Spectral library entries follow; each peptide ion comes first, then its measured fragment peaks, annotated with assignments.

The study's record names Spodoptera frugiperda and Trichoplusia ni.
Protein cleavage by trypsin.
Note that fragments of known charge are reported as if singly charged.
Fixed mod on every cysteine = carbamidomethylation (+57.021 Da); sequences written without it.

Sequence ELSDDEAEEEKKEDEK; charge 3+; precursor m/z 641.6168
[215.1392, 1.000] a2
[197.1287, 0.896]
[129.1025, 0.799] y1-H2O
[1283.6133, 0.726]
[258.1451, 0.499] y2-H2O
[110.0717, 0.461]
[237.1347, 0.459]
[147.1129, 0.456] y1
[276.1556, 0.426] y2
[204.1344, 0.384]
[122.0716, 0.377]
[278.1250, 0.315]
[251.1504, 0.305]
[1234.5801, 0.296] y10
[477.2190, 0.295]
[130.0865, 0.286] y1-NH3
[203.0668, 0.275]
[275.1714, 0.267]
[1680.7069, 0.259] y14
[225.1233, 0.257] b2-H2O
[166.0613, 0.244]
[318.0930, 0.238] int SDD
[349.1616, 0.235]
[1478.6494, 0.226] y12
[245.0769, 0.217]
[346.2238, 0.211]
[207.0878, 0.209]
[223.1555, 0.187]
[157.0609, 0.174]
[1163.5439, 0.159] y9
[129.0661, 0.155]
[1034.4967, 0.155] y8
[240.1345, 0.154]
[1044.5018, 0.153]
[920.4323, 0.153]
[1181.5614, 0.148]
[209.1398, 0.146]
[753.3306, 0.144]
[1345.6121, 0.141] y11-H2O
[220.1082, 0.141]
[175.0715, 0.139]
[807.3997, 0.128]
[648.3195, 0.127] y5
[186.1239, 0.127]
[761.3243, 0.123]
[201.0871, 0.119]
[1593.6765, 0.118] y13
[1247.5706, 0.116]
[1363.6219, 0.115] y11
[312.1548, 0.114] b3-H2O
[141.0659, 0.110]
[881.3893, 0.103]
[1266.5868, 0.101]
[391.1828, 0.101] y3
[1662.6947, 0.100] y14-H2O
[243.1340, 0.100] b2
[1009.4475, 0.099]
[1080.4846, 0.090]
[316.1140, 0.089] int DEA
[860.3929, 0.086]
[231.0611, 0.084]
[945.4359, 0.083]
[520.2255, 0.079] y4
[217.0821, 0.078]
Conf.: confident

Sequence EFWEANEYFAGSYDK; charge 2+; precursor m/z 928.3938
[159.0918, 1.000] W immonium
[383.1716, 0.409]
[249.1236, 0.255] a2
[569.2572, 0.237] y5
[640.2941, 0.223] y6
[120.0810, 0.205] F immonium
[316.1300, 0.195] int WE
[787.3621, 0.174] y7
[187.0867, 0.147]
[950.4249, 0.137] y8
[262.1400, 0.133] y2
[1264.5485, 0.130] y11
[136.0758, 0.128] Y immonium
[445.1872, 0.126] b3-H2O
[277.1182, 0.125] b2
[299.1030, 0.117]
[231.1130, 0.097]
[512.2364, 0.096] y4
[1193.5117, 0.096] y10
[170.0601, 0.093]
[425.2039, 0.093] y3
[216.1004, 0.090]
[147.1129, 0.075] y1
[130.0653, 0.073]
[244.0930, 0.066] int NE
[1393.5886, 0.064] y12
[463.1978, 0.063] b3
[129.1025, 0.059] y1-H2O
[259.1093, 0.059] b2-H2O
[1079.4679, 0.055] y9
[315.1298, 0.054] int EAN
[288.1344, 0.051] int WE-CO
[387.1668, 0.051] int WEA
[407.1526, 0.050]
[334.1561, 0.045] int FW
[132.0810, 0.044]
[130.0864, 0.041] y1-NH3
[574.2290, 0.041] b4-H2O
[1375.5770, 0.040] y12-H2O
[1150.5956, 0.039]
[186.0885, 0.038] int AN
[370.1390, 0.037]
[592.2398, 0.034] b4
[417.1901, 0.032]
[426.1646, 0.030]
[175.0866, 0.029]
[199.0713, 0.028]
[306.1603, 0.028] int FW-CO
[551.2473, 0.025] y5-H2O
[225.1022, 0.025]
[685.3060, 0.023]
[244.1296, 0.023] y2-H2O
[900.3912, 0.022]
[145.0610, 0.022] int GS
[888.3412, 0.022]
[423.1507, 0.022] int GSYD
[226.0822, 0.021] int NE-H2O
[494.1832, 0.021]
[625.2600, 0.021]
[478.1945, 0.020] int ANEY
[327.1292, 0.019]
[226.1189, 0.019]
[980.4985, 0.019]
[175.1192, 0.019]
Conf.: confident

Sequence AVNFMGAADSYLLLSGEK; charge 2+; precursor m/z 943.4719
[285.1559, 1.000] b3
[1323.6779, 0.523] y13
[420.2090, 0.475] y4
[1592.7471, 0.474]
[234.1238, 0.473] int NF-CO
[887.4388, 0.438]
[171.1128, 0.436] b2
[143.1178, 0.423] a2
[533.2932, 0.334] y5
[120.0810, 0.296] F immonium
[1195.6168, 0.291] y11
[262.1186, 0.276] int NF
[646.3785, 0.262] y6
[1454.7172, 0.241] y14
[432.2245, 0.230] b4
[404.2293, 0.229] a4
[1009.5595, 0.219] y9
[1124.5891, 0.190] y10
[175.1192, 0.176]
[1663.7859, 0.175]
[759.4619, 0.172] y7
[200.1030, 0.165] int GAA
[147.1129, 0.160] y1
[333.1786, 0.152] y3
[136.0758, 0.141] Y immonium
[393.1589, 0.136] int NFM
[129.1023, 0.133] y1-H2O
[299.1720, 0.127]
[678.3138, 0.122]
[1081.5173, 0.116]
[1266.6555, 0.110] y12
[470.2389, 0.108]
[110.0716, 0.107]
[389.1804, 0.100]
[242.1501, 0.100]
[214.1185, 0.097] int VN
[387.1993, 0.094]
[313.1865, 0.093]
[240.1339, 0.088]
[402.2461, 0.085]
[323.1712, 0.080]
[227.1751, 0.077] int LL
[1024.5011, 0.077]
[130.0863, 0.077] y1-NH3
[1309.6350, 0.073]
[242.1138, 0.071]
[791.3903, 0.071]
[479.2127, 0.070] int DSYL
[271.1398, 0.069]
[364.1873, 0.069] int SYL
[370.2089, 0.067]
[922.5372, 0.064]
[185.1283, 0.061]
[777.3591, 0.061]
[260.1068, 0.061] int MGA
[399.1518, 0.058]
[217.0979, 0.058]
[487.2696, 0.056]
[1194.6038, 0.056]
[201.1233, 0.055] int LS
[197.1291, 0.053]
[169.0976, 0.053]
[706.3143, 0.053]
[368.1537, 0.053]
Conf.: confident

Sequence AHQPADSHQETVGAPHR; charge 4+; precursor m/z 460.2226
[209.1034, 1.000] b2
[409.2304, 0.804] y3
[537.2898, 0.766] y5
[337.1615, 0.529] b3
[205.1190, 0.512] y3++
[175.1189, 0.413] y1
[110.0715, 0.297] H immonium
[312.1776, 0.242] y2
[192.0766, 0.230]
[1101.4706, 0.180] b10
[181.1089, 0.160] a2
[1184.5063, 0.146] b11-H2O
[166.0611, 0.135]
[1202.5160, 0.124] b11
[765.3162, 0.122]
[235.1188, 0.119] int PH
[392.2061, 0.107] y3-NH3
[266.1244, 0.099] int HQ
[636.3599, 0.099] y6
[737.4103, 0.096] y7
[972.4275, 0.083] b9
[480.2724, 0.083] y4
[848.3424, 0.083]
[319.1512, 0.081] b3-H2O
[136.0869, 0.079]
[636.2697, 0.072] int PADSHQ
[320.1338, 0.064] b3-NH3
[959.3843, 0.063]
[1022.4517, 0.057]
[876.3458, 0.056]
[508.2148, 0.056] int PADSH
[747.2994, 0.056]
[302.1252, 0.054]
[875.3633, 0.053]
[1167.4795, 0.051]
[225.0978, 0.051] int SH
[480.2057, 0.050]
[746.3193, 0.048]
[1030.4414, 0.047]
[191.0927, 0.047] b2-H2O
[155.0927, 0.046]
[866.3585, 0.046]
[295.1505, 0.046] y2-NH3
[844.3684, 0.043] b8
[848.3488, 0.041]
[252.1465, 0.040]
[156.5928, 0.038] y2++
[620.2733, 0.038] b6
[141.1021, 0.038]
[482.1991, 0.037] int SHQE
[249.0972, 0.036]
[866.4470, 0.034] y8
[618.2639, 0.033]
[294.1185, 0.032]
[566.2320, 0.032]
[1133.4803, 0.032]
[1157.5012, 0.031]
[394.1710, 0.031]
[129.0659, 0.030] int GA
[619.2451, 0.029]
[158.0923, 0.029] y1-NH3
[207.1242, 0.029] int PH-CO
[196.1136, 0.028]
[173.1284, 0.028]
Conf.: confident